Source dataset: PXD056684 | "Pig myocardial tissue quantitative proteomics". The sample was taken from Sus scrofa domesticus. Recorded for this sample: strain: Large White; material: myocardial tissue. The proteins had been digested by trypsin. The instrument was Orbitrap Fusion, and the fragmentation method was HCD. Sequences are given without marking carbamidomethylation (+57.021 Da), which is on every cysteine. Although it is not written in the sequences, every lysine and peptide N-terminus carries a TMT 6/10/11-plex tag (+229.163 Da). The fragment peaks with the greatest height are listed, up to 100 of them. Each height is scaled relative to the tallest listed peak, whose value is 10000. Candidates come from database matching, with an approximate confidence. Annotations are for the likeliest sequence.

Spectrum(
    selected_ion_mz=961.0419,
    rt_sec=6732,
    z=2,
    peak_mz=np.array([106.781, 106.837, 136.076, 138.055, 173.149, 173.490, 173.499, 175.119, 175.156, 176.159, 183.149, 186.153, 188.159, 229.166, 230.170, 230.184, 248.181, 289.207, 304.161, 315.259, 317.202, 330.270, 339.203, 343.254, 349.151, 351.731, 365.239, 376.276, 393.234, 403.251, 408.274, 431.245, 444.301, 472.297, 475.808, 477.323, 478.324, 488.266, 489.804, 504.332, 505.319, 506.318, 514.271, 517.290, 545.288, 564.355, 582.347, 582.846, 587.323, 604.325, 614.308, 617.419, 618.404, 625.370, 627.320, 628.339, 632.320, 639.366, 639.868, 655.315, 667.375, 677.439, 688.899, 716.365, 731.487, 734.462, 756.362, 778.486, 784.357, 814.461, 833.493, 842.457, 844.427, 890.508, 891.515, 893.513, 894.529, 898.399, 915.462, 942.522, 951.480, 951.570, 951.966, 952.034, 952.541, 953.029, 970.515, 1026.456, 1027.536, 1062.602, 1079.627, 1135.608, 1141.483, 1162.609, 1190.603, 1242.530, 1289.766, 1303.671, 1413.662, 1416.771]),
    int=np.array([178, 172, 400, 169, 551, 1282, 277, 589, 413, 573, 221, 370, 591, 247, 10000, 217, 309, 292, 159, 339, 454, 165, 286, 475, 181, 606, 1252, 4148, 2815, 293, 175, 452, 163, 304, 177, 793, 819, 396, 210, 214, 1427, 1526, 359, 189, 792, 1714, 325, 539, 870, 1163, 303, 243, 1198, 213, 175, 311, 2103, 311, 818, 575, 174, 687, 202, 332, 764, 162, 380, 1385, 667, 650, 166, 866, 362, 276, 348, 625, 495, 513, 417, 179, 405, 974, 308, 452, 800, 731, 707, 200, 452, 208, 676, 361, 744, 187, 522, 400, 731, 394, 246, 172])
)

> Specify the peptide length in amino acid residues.
Residue count: 14.

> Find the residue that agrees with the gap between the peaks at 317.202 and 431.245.
The distance between the peaks is 114.043, which fits the residue mass of asparagine (N), 114.043.

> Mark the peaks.
376.276 = y1 +K; 505.319 = y2 +E; 618.404 = y3 +I; 731.487 = y4 +I; 951.570 = y6 +GY; 1079.627 = y7 +Q; 1289.766 = y9 +PI; 688.899 = y10^2 +S; 317.202 = b1 +S; 431.245 = b2 +N; 488.266 = b3 +G; 545.288 = b4 +G; 632.320 = b5 +S; 842.457 = b7 +PI; 970.515 = b8 +Q; 1027.536 = b9 +G; 1190.603 = b10 +Y; 1416.771 = b12 +II; 1062.602 = y7-NH3; 614.308 = b5-H2O; 289.207 = a1; 403.251 = a2; 517.290 = a4; 604.325 = a5; 814.461 = a7; 942.522 = a8; 1162.609 = a10; 952.034 = precursor-H2O^2; 339.203 = PIQ internal; 349.151 = QGY internal; 136.076 = imm(Y); 230.170 = tag ion; 952.541 = precursor-H2O^2+i

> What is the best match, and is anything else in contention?
SNGGSPIQGYIIEK
Conf.: confident
Runners-up: none